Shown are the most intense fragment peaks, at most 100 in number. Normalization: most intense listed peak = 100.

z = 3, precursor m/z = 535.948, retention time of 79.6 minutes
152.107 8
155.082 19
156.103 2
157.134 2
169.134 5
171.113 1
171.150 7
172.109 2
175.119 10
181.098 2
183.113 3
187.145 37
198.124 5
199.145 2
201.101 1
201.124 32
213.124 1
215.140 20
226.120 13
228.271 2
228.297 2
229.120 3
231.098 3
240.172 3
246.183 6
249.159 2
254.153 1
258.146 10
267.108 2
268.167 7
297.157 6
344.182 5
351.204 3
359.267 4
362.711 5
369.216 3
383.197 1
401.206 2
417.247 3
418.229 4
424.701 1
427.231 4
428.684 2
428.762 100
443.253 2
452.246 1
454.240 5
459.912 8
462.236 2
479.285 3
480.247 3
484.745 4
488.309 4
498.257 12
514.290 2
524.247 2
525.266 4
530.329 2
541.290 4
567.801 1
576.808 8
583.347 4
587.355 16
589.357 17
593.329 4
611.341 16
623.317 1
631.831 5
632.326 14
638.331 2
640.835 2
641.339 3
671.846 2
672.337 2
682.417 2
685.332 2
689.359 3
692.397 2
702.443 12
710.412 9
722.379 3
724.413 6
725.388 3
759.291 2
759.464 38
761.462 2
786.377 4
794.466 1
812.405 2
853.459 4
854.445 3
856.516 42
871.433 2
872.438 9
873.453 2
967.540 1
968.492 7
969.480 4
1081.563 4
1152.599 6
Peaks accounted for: 175.119 [y1 +R] | 417.247 [y3 +IE] | 530.329 [y4 +L] | 587.355 [y5 +G] | 724.413 [y6 +H] | 362.711 [y6²⁺] | 853.459 [y7 +E] | 427.231 [y7²⁺] | 968.492 [y8 +D] | 484.745 [y8²⁺] | 1081.563 [y9 +L] | 541.290 [y9²⁺] | 1152.599 [y10 +A] | 576.808 [y10²⁺] | 640.835 [y11²⁺ +Q] | 689.359 [y12²⁺ +P] | 459.912 [y12³⁺] | 229.120 [b2 +DL] | 525.266 [b5 +PQA] | 418.229 [y7-H2O²⁺] | 567.801 [y10-H2O²⁺] | 631.831 [y11-H2O²⁺] | 632.326 [y11-NH3²⁺] | 201.124 [a2] | 297.157 [PQA internal] | 641.339 [y11²⁺ 13C]
Candidate peptides:
* DLPQALDEHGLIER [0.99]
Intensity explained: 25%; Cleavages seen: 11 of 13; Protein match: Uncharacterized protein (692858, A0A8R2G9S0); Protein's organism: Bombyx mori; Observed mass: 1604.822 Da; Stretches of unproven order: D1-L2, I12-E13
Further peaks fit a co-eluting peptide: LTPGITELVK/2 at m/z 535.83, with 215.140 [b2] | 246.183 [y2] | 359.267 [y3] | 369.216 [b4] | 488.309 [y4] | 583.347 [b6] | 589.357 [y5] | 702.443 [y6] | 759.464 [y7] | 856.516 [y8]

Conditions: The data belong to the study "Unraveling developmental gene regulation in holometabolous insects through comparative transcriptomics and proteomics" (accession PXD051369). This sample is of Bombyx mori origin. Peptides were produced with trypsin as the protease. Tandem mass spectra were obtained on Orbitrap Exploris 480 by means of HCD fragmentation.